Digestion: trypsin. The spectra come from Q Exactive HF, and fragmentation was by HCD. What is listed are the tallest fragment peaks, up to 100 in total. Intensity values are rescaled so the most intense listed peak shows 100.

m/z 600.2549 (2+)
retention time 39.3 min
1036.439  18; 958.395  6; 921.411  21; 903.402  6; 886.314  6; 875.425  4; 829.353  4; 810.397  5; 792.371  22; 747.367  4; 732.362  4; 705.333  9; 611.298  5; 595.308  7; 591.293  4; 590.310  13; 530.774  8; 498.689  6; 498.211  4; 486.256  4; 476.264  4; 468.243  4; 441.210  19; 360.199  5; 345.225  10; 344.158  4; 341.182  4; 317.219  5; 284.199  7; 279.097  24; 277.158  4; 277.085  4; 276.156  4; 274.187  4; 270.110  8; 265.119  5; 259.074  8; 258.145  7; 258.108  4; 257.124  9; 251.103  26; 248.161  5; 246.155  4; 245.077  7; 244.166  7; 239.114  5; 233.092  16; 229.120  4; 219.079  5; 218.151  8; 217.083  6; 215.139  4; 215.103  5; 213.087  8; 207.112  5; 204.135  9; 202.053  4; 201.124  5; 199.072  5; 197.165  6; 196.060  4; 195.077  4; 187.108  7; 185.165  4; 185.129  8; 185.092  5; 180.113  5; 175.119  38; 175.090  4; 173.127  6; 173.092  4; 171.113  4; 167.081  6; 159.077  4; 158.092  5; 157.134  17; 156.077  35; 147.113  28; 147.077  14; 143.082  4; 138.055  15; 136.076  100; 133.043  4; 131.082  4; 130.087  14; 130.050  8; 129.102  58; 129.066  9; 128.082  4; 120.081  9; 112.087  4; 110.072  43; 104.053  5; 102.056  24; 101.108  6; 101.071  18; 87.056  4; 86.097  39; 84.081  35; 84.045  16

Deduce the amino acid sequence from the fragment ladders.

The precursor ion at m/z 600.2549 carries charge 2+, so its neutral mass is 1198.495 Da.

y ladder, starting at 19.018 for water plus a proton, read from the C-terminus:
y1 175.119: +156.101 = R
y2 274.187: +99.068 = V
y3 345.225: +71.038 = A
y4 476.264: +131.039 = M
y5 590.310: +114.046 = N
y6 705.333: +115.023 = D
y7 792.371: +87.038 = S
y8 921.411: +129.040 = E
y9 1036.439: +115.028 = D
Gap from the last y ion to MH+: 163.06 = Y

YDESDNMAVR is the matched peptide, and its calculated mass is 1198.492 Da.

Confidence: 99%
What each peak is: 84.045 -> immonium E-H2O | 87.056 -> immonium N | 102.056 -> immonium E | 104.053 -> immonium M | 112.087 -> immonium R-NH3 | 136.076 -> immonium Y | 158.092 -> y1-NH3 | 175.119 -> y1 | 251.103 -> a2 | 274.187 -> y2 | 279.097 -> b2 | 345.225 -> y3 | 476.264 -> y4 | 590.310 -> y5 | 705.333 -> y6 | 792.371 -> y7 | 903.402 -> y8-H2O | 921.411 -> y8 | 1036.439 -> y9